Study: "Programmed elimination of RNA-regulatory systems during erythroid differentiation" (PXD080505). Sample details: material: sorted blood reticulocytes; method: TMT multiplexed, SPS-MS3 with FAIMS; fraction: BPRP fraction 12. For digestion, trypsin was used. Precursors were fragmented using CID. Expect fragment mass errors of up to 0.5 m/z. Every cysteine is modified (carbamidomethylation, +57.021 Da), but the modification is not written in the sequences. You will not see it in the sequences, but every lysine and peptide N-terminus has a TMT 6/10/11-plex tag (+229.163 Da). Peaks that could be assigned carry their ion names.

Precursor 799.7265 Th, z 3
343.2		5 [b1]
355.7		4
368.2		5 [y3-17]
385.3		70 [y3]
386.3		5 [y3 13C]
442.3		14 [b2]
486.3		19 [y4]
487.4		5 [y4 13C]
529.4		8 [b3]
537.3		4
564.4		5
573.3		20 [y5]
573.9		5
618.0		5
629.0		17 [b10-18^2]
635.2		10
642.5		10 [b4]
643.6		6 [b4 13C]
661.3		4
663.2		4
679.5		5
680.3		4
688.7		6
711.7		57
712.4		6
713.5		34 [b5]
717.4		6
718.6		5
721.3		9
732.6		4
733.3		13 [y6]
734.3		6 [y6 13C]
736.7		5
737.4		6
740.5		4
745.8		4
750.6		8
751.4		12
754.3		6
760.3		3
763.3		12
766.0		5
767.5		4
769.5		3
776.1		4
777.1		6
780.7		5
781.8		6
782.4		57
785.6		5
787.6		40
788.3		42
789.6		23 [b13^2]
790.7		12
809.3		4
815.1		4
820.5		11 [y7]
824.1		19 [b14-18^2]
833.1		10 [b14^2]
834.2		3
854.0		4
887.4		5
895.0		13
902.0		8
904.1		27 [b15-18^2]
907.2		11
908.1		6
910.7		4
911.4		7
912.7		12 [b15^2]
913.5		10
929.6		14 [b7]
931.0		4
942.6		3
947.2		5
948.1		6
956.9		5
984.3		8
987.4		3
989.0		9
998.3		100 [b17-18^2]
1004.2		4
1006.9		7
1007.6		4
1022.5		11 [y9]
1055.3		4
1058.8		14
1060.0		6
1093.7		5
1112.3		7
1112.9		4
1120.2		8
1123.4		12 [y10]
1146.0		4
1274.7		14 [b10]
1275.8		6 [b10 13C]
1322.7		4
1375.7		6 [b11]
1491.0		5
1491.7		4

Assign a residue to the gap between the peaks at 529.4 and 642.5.
The two peaks differ by 113.1; this matches leucine or isoleucine (L/I), residue mass 113.1.

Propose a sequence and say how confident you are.
1) IVSIASEESETDSSCSTPLR (99%)

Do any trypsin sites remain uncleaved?
No, none.